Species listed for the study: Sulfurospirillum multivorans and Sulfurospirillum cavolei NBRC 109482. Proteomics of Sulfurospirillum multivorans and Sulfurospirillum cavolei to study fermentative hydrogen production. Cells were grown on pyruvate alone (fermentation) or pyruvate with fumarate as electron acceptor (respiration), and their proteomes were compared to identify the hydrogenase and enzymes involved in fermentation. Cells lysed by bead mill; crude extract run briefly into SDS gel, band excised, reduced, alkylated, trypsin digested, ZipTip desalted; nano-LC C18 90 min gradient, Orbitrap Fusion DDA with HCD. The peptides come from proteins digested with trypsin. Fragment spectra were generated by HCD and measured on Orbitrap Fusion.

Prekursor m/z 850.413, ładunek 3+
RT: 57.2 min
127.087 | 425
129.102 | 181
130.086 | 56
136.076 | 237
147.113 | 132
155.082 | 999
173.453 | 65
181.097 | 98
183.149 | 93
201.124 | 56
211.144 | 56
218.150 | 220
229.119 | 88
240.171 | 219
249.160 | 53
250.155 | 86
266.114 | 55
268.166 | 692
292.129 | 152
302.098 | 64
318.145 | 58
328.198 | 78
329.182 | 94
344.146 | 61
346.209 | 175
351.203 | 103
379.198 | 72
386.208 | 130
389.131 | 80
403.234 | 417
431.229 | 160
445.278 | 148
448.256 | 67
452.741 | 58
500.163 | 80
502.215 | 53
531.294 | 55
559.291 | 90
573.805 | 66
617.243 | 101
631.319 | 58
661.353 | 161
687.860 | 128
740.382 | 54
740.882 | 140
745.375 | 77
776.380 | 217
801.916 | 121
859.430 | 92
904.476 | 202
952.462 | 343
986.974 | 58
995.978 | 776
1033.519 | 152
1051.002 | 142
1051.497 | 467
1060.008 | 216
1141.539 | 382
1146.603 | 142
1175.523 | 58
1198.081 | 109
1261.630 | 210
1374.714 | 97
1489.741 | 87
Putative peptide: GPLYQSGEDLDIDLEKDSEVQAK (99%)
Explained intensity: 89%; Protein match: D-glycerate transporter (SMUL_0617, A0AA86E1M0); Protein positions: 198-220; Observed mass: 2548.217 Da; Order not fixed by the main ion series: G1-P2, G7-E8, S18-E19
Fragment annotation:
a2	127.087
y1-H2O	129.102
y1-NH3	130.086
immonium Y	136.076
y1	147.113
b2	155.082
internal-PL-CO	183.149
y2-NH3	201.124
internal-PL	211.144
y2	218.150
internal-DL	229.119
a3	240.171
b3-H2O	250.155
b3	268.166
internal-YQ	292.129
internal-GED	302.098
y3-H2O	328.198
y3-NH3	329.182
internal-DLD	344.146
y3	346.209
internal-SGED	389.131
a4	403.234
b4	431.229
y4	445.278
y8++	452.741
a5	531.294
b5	559.291
y10++	573.805
y11++	631.319
y6	661.353
y12++	687.860
y13++	745.375
y7	776.380
y14++	801.916
y15++	859.430
y8	904.476
y17++	952.462
y18-H2O++	986.974
y18++	995.978
y9	1033.519
y19-H2O++	1051.002
y19-NH3++	1051.497
y19++	1060.008
y20++	1141.539
y10	1146.603
b11	1175.523
y21++	1198.081
y11	1261.630
y12	1374.714
y13	1489.741